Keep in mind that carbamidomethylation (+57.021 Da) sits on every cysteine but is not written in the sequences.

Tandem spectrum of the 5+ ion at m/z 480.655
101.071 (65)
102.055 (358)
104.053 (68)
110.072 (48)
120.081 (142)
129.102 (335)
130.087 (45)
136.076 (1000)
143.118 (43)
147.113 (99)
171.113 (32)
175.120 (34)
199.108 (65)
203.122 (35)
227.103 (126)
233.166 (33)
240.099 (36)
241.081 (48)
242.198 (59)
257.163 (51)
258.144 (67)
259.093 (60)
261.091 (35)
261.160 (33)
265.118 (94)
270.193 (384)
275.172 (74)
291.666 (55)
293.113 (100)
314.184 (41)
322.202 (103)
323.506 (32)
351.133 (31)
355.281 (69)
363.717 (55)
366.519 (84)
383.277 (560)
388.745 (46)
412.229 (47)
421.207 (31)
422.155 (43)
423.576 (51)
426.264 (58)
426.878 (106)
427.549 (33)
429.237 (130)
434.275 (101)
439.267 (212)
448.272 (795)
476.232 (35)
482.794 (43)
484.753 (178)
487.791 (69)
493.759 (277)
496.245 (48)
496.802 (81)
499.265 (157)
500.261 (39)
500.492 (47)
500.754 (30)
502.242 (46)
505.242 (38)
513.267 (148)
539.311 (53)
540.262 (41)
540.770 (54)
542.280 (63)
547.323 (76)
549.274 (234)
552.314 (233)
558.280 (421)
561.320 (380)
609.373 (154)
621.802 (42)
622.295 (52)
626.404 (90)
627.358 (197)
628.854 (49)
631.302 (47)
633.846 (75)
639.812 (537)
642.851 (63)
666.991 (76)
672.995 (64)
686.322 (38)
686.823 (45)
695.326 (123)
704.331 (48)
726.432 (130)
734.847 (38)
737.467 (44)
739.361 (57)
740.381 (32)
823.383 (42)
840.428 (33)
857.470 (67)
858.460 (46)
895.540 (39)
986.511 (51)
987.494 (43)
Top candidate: RLLPEKGTPEYEEMVKSHQK, near certain
PTMs: none
Molecular formula: C105H171N29O33S
Monoisotopic mass: 2398.2315 Da
Matched intensity: 81%
Backbone bonds with an ion: 16 of 19
Residues whose order the peaks leave open: R1-L2, P4-E5, G7-T8
Fragment annotation: 136.076 [Imm-Y], 448.272 [b(8) 2+], 383.277 [b(3)], 639.812 [y(10) 2+], 558.280 [y(9) 2+], 270.193 [b(2)], 561.320 [b(10) 2+], 102.055 [Imm-E], 129.102 [y(1)-H2O], 493.759 [y(8) 2+], 549.274 [y(9)-H2O 2+], 552.314 [b(10)-H2O 2+], 439.267 [b(8)-H2O 2+], 627.358 [y(5)], 484.753 [y(8)-H2O 2+], 499.265 [y(4)], 609.373 [b(5)], 513.267 [internal-PEKGT], 726.432 [y(6)], 429.237 [y(7) 2+], 227.103 [internal-PE], 695.326 [y(11)-H2O 2+], 426.878 [y(10) 3+], 293.113 [internal-EY], 147.113 [y(1)], 265.118 [internal-EY-CO], 496.802 [b(9) 2+], 633.846 [b(11)-H2O 2+], 275.172 [y(2)], 355.281 [a(3)], 487.791 [b(9)-H2O 2+], 104.053 [Imm-M], 258.144 [y(2)-NH3], 857.470 [y(7)], 101.071 [Imm-Q], 199.108 [internal-TP], 672.995 [y(17) 3+], 642.851 [b(11) 2+], 259.093 [internal-EE], 242.198 [a(2)], 363.717 [y(6) 2+], 986.511 [y(8)], 257.163 [y(2)-H2O], 110.072 [Imm-H], 704.331 [y(11) 2+], 241.081 [internal-EE-H2O], 412.229 [y(3)], 631.302 [y(10)-NH3 2+], 502.242 [y(12) 3+], 388.745 [b(7)-H2O 2+], 130.087 [y(1)-NH3], 737.467 [b(6)], 422.155 [internal-EYE], 823.383 [y(14)-NH3 2+], 314.184 [y(5) 2+], 895.540 [b(8)], 261.091 [internal-EM], 171.113 [internal-TP-CO]

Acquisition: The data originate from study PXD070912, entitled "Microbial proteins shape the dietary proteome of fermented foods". Sample conditions: material: tempeh; extract: SDS lysate, S-Trap tryptic peptides. The proteins had been digested by trypsin. Setup: Orbitrap Exploris 480, HCD.